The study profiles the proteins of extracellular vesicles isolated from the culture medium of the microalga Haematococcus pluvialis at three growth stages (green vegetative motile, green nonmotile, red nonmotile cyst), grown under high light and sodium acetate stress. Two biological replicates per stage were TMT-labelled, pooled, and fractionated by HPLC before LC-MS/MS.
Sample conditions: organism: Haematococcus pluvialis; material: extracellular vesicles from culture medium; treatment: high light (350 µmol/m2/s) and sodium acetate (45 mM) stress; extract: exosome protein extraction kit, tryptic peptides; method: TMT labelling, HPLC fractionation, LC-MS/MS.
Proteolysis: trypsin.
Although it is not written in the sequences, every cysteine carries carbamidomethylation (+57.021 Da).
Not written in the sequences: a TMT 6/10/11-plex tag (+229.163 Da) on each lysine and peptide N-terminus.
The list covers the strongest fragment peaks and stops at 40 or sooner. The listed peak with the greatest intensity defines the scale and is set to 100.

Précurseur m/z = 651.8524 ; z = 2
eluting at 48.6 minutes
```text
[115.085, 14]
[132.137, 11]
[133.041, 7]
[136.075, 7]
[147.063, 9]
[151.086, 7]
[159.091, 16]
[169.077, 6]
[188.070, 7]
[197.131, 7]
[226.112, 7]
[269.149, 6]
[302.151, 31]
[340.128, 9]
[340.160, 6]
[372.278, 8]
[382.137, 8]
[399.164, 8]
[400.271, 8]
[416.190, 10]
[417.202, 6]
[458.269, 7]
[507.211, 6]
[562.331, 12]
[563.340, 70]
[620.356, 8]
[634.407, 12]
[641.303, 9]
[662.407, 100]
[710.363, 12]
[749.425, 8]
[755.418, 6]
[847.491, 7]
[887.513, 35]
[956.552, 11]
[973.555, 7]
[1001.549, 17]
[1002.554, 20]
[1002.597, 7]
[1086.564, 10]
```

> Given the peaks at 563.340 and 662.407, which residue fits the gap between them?
Here the gap is 99.067, a match for valine (V) with its residue mass of 99.068.

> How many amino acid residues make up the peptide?
The peptide has 9 residues.

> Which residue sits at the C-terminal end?
W, that is, tryptophan.

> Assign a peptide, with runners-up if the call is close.
VAYVPQNPW
Confidence: strong

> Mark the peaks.
imm. Y: 136.08
imm. W: 159.09
y2: 302.15
internal PQN: 340.16
a2: 372.28
y3-NH3: 399.16
b2: 400.27
y3: 416.19
b3: 563.34
a4: 634.41
y5: 641.30
b4: 662.41
b6: 887.51
b7: 1001.55
b7 13C: 1002.55

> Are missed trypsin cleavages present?
Zero.

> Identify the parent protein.
ABC transporter (HaLaN_24770, A0A6A0A2V3, Haematococcus lacustris), residues 459 to 467.